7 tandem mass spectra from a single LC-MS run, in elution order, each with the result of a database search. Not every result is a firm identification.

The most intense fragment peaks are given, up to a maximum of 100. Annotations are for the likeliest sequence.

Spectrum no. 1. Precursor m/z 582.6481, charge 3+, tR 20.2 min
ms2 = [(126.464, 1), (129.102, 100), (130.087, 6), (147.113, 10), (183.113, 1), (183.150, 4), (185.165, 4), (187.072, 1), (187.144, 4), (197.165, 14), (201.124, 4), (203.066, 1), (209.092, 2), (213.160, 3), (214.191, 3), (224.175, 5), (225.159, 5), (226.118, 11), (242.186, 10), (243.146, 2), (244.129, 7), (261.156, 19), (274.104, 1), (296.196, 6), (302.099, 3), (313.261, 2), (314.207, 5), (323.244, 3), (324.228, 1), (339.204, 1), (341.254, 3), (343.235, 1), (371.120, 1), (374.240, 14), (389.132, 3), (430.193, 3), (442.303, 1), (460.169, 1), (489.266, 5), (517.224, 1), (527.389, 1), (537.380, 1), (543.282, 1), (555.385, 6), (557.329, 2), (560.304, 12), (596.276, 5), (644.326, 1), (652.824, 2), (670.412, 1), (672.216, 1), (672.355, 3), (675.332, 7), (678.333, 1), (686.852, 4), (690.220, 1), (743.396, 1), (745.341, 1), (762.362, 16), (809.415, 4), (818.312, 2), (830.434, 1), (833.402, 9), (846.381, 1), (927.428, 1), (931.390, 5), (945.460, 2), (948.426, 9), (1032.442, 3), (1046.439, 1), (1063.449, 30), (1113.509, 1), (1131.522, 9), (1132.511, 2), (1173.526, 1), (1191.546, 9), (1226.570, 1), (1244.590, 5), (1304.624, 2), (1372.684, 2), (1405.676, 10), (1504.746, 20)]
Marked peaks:
147.11: y(1)
1191.55: y(11)
596.28: y(11)(2+)
1304.62: y(12)
652.82: y(12)(2+)
1504.75: y(14)
809.42: y(15)(2+)
242.19: b(2)
442.30: b(4)
555.39: b(5)
560.30: b(11)(2+)
129.10: y(1)-18
130.09: y(1)-17
343.24: y(3)-64
1173.53: y(11)-18
224.18: b(2)-18
225.16: b(2)-17
537.38: b(5)-18
833.40: b(8)-17
214.19: a(2)
527.39: a(5)
296.20: int. LSL-18
314.21: int. LSL
Peptide call: KLSLLGEAVGLGYIM[+15.9949]K plus a potassium ion in place of a proton (+37.956 Da), site not determined [low, 40%]; alternatively SDVQRLTDETVKLNK [very low, 15%]
Another sequence also explains some of the peaks.

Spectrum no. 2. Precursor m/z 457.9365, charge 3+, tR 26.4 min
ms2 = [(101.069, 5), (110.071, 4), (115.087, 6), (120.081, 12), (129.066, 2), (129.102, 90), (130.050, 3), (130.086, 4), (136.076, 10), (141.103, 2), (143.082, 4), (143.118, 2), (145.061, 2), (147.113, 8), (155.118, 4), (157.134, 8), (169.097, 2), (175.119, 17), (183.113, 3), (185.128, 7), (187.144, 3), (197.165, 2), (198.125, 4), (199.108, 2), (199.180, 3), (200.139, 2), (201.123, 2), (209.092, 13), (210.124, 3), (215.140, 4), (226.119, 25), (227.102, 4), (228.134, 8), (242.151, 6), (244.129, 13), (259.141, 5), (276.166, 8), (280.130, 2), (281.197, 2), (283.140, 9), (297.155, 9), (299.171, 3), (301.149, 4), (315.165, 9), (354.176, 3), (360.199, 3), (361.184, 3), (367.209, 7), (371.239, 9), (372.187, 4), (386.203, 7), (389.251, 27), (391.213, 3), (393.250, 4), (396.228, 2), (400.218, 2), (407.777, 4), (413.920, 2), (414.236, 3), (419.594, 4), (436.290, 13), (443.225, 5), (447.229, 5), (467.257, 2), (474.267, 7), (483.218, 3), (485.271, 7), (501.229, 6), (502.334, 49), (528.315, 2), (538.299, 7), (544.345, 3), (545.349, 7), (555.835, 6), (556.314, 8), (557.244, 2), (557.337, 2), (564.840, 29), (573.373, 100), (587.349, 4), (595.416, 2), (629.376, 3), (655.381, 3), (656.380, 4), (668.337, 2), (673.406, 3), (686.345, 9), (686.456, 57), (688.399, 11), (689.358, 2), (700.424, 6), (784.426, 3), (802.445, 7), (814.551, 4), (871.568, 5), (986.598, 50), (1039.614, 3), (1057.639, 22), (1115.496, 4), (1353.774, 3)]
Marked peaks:
175.12: y(1)
276.17: y(2)
389.25: y(3)
502.33: y(4)
573.37: y(5)
686.46: y(6)
814.55: y(7)
407.78: y(7)(2+)
871.57: y(8)
436.29: y(8)(2+)
986.60: y(9)
1057.64: y(10)
564.84: y(11)(2+)
419.59: y(12)(3+)
244.13: b(2)
315.17: b(3)
386.20: b(4)
501.23: b(5)
686.35: b(7)
400.22: b(8)(2+)
259.14: y(2)-17
371.24: y(3)-18
1039.61: y(10)-18
555.84: y(11)-18(2+)
226.12: b(2)-18
227.10: b(2)-17
297.16: b(3)-18
483.22: b(5)-18
668.34: b(7)-18
391.21: b(8)-18(2+)
115.09: int. AA-28
143.08: int. AA
157.13: int. LA-28
185.13: int. LA
187.14: int. IT-28
200.14: int. KA
215.14: int. IT
301.15: int. N[+0.9840]GK
372.19: int. AN[+0.9840]GK
414.24: int. N[+0.9840]GKL
Peptide call: DKAAN[+0.9840]GKLALITR [high, 99%]
Monoisotopic mass: 1370.7882 Da
Matched intensity: 61%
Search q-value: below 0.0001

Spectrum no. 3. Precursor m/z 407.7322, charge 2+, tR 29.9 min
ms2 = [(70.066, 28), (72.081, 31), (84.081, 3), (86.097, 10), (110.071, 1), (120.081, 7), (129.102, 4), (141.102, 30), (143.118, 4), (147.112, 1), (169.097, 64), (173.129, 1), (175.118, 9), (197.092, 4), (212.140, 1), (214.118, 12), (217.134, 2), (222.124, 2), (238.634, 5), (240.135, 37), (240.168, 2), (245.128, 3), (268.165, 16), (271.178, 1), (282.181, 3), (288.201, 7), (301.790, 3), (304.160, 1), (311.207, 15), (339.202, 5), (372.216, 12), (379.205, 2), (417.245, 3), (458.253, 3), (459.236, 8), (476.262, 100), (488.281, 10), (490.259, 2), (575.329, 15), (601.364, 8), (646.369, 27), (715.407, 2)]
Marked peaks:
175.12: y(1)
379.21: y(3)
476.26: y(4)
238.63: y(4)(2+)
575.33: y(5)
646.37: y(6)
372.22: y(7)(2+)
169.10: b(2)
240.14: b(3)
339.20: b(4)
458.25: y(4)-18
459.24: y(4)-17
222.12: b(3)-18
141.10: a(2)
212.14: a(3)
311.21: a(4)
217.13: int. PF-28
245.13: int. PF
268.17: int. PAV
70.07: immonium P
72.08: immonium V
120.08: immonium F
Peptide call: APAVPFGR [high, 99%]
Monoisotopic mass: 813.4497 Da
Matched intensity: 84%
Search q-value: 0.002
Peptide ends: one end was not made by the enzyme

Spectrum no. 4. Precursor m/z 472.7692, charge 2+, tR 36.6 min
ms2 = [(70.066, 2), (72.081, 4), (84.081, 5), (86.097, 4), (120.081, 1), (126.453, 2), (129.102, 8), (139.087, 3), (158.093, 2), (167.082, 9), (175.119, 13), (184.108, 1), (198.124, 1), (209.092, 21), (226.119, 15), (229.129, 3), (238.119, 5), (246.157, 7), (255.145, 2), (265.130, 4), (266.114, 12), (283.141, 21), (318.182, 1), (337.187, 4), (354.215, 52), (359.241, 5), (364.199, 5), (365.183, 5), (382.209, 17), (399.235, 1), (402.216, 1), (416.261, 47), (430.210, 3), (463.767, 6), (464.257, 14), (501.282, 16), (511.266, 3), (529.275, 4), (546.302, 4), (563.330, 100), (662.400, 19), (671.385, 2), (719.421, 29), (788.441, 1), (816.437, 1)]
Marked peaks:
175.12: y(1)
246.16: y(2)
359.24: y(3)
416.26: y(4)
563.33: y(5)
662.40: y(6)
719.42: y(7)
816.44: y(8)
226.12: b(2)
283.14: b(3)
382.21: b(4)
529.28: b(5)
158.09: y(1)-17
229.13: y(2)-17
399.24: y(4)-17
546.30: y(5)-17
209.09: b(2)-17
265.13: b(3)-18
266.11: b(3)-17
364.20: b(4)-18
365.18: b(4)-17
511.27: b(5)-18
198.12: a(2)
255.15: a(3)
354.22: a(4)
501.28: a(5)
463.77: prec-18(2+)
464.26: prec-17(2+)
318.18: int. FGL
72.08: immonium V
84.08: immonium K-17
86.10: immonium L/I
120.08: immonium F
Peptide call: KN[-17.0265]GVFGLAR [low, 60%]

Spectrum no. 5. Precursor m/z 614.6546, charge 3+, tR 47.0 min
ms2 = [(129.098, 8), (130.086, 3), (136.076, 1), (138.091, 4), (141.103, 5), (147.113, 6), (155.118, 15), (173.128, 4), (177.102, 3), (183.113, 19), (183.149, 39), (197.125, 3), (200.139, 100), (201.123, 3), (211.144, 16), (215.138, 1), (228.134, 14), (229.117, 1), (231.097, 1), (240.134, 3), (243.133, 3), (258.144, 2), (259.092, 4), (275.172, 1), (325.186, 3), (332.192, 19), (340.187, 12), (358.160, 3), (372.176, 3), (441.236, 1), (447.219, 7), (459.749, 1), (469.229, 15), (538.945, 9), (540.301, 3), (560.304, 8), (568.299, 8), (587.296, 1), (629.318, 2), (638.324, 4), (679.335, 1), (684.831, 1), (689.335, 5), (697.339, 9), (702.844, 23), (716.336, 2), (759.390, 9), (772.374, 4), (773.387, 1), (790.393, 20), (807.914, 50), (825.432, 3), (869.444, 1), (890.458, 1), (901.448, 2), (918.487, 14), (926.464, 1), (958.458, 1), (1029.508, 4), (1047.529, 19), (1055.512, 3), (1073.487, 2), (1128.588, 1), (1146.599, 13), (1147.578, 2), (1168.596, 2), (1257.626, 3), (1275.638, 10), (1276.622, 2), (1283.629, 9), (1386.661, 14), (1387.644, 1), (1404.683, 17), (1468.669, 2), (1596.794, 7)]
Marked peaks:
147.11: y(1)
275.17: y(2)
138.09: y(2)(2+)
332.19: y(3)
447.22: y(4)
560.30: y(5)
790.39: y(7)
918.49: y(8)
459.75: y(8)(2+)
1047.53: y(9)
1146.60: y(10)
1275.64: y(11)
638.32: y(11)(2+)
1404.68: y(12)
702.84: y(12)(2+)
759.39: y(13)(2+)
807.91: y(14)(2+)
538.95: y(14)(3+)
228.13: b(2)
325.19: b(3)
130.09: y(1)-17
258.14: y(2)-17
1128.59: y(10)-18
1257.63: y(11)-18
629.32: y(11)-18(2+)
1386.66: y(12)-18
679.34: b(6)-17
568.30: b(10)-18(2+)
200.14: a(2)
183.15: int. LP-28
201.12: int. EV-28
211.14: int. LP
215.14: int. IE-28
229.12: int. EV
231.10: int. TE
243.13: int. IE
259.09: int. EE
340.19: int. PIE
358.16: int. EEV
372.18: int. IEE
469.23: int. PIEE
697.34: int. PIEEVE
Peptide call: NLPIEEVEKTELN[+0.9840]GQK [high, 99%]
Monoisotopic mass: 1840.9418 Da
Matched intensity: 80%
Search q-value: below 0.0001

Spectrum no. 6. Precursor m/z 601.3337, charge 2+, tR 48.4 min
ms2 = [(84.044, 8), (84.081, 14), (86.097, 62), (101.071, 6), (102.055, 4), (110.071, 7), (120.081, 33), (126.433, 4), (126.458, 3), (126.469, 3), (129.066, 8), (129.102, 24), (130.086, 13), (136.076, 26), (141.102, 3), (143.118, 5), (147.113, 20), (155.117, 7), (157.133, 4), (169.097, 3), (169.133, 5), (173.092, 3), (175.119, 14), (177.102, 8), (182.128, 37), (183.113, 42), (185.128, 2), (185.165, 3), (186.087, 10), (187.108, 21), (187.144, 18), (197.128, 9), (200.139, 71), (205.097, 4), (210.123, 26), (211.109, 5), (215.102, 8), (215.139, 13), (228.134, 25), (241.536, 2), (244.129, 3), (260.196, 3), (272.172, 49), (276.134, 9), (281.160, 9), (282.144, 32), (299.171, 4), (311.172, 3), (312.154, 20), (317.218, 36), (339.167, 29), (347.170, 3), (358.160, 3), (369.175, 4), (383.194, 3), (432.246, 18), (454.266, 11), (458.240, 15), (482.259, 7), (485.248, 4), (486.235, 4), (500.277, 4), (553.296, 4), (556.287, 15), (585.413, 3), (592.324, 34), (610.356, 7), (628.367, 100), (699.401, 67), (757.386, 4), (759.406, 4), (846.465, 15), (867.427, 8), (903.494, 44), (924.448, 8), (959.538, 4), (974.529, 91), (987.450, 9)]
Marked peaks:
147.11: y(1)
260.20: y(2)
317.22: y(3)
432.25: y(4)
628.37: y(6)
699.40: y(7)
846.47: y(8)
903.49: y(9)
974.53: y(10)
228.13: b(2)
299.17: b(3)
129.10: y(1)-18
130.09: y(1)-17
610.36: y(6)-18
210.12: b(2)-18
211.11: b(2)-17
281.16: b(3)-18
282.14: b(3)-17
339.17: b(4)-17
485.25: b(5)-18
486.24: b(5)-17
556.29: b(6)-18
867.43: b(9)-18
924.45: b(10)-18
101.07: a(1)
200.14: a(2)
592.32: prec-18(2+)
129.07: int. AG
141.10: int. AP-28
169.10: int. AP
169.13: int. PV-28
177.10: int. GF-28
187.11: int. VD-28
197.13: int. PV
205.10: int. GF
215.10: int. VD
276.13: int. AGF
312.15: int. PVD
347.17: int. AGFA
369.18: int. PVDG
383.19: int. APVD
482.26: int. PVDGL
84.04: immonium Q-17
84.08: immonium K-17
86.10: immonium L/I
120.08: immonium F
Peptide call: QVAGFAPVDGLK [high, 99%]
Monoisotopic mass: 1200.6503 Da
Matched intensity: 75%
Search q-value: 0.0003
Peptide ends: one end was not made by the enzyme

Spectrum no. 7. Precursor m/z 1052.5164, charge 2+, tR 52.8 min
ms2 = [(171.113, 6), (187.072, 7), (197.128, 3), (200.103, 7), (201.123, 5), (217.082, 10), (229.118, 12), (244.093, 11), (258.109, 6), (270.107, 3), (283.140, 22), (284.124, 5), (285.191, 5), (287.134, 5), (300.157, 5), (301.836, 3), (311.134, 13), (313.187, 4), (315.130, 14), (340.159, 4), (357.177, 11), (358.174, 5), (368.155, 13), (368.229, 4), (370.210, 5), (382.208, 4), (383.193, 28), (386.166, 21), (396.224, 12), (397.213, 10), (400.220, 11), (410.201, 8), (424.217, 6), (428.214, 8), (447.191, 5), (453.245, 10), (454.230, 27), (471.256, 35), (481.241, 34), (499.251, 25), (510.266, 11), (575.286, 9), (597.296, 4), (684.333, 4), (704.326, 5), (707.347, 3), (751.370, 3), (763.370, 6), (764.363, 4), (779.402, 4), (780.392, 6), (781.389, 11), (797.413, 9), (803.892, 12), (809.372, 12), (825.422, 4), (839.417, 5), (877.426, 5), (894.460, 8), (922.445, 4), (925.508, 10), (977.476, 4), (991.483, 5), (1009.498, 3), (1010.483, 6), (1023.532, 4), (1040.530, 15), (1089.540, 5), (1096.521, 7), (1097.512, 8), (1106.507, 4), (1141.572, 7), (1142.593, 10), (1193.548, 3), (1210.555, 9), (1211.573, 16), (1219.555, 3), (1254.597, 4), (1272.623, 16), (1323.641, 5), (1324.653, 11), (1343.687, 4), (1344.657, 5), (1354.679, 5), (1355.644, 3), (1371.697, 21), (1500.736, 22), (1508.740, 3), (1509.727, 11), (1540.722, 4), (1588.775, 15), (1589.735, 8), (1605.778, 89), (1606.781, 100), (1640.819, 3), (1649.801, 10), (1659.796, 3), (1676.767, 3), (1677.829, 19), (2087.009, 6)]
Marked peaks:
809.37: y(7)
922.45: y(8)
1009.50: y(9)
1096.52: y(10)
1210.56: y(11)
1323.64: y(12)
1508.74: y(14)
1605.78: y(15)
171.11: b(2)
300.16: b(3)
357.18: b(4)
428.21: b(5)
499.25: b(6)
781.39: b(9)
894.46: b(10)
217.08: y(2)-18
447.19: y(4)-18
1193.55: y(11)-17
1588.78: y(15)-17
1659.80: y(16)-17
410.20: b(5)-18
481.24: b(6)-18
763.37: b(9)-18
764.36: b(9)-17
877.43: b(10)-17
991.48: b(11)-17
400.22: a(5)
471.26: a(6)
200.10: int. GAA
244.09: int. GEG
258.11: int. EGA
283.14: int. PGQ
315.13: int. GEGA
396.22: int. PGQI
510.27: int. PGQIN
597.30: int. PGQINS
1606.78: y(15)+i
Peptide call: LGEGAAPGQINSSLKDTMVES [high, 99%]
Monoisotopic mass: 2103.0154 Da
Matched intensity: 51%
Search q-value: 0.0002
Peptide ends: one end was not made by the enzyme

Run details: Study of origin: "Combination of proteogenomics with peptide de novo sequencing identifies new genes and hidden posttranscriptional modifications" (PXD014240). Derived from Sordaria macrospora. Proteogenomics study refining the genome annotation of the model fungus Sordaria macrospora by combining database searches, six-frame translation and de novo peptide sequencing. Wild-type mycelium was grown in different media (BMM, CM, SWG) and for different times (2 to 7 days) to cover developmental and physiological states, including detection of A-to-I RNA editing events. Recorded for this sample: strain: R19027 (wild type); genotype: wild type; genome: PRJNA391581; material: mycelium; time: 7 days; medium: BMM liquid medium; method: trypsin digestion, pH 8. Proteins were cut into peptides with trypsin.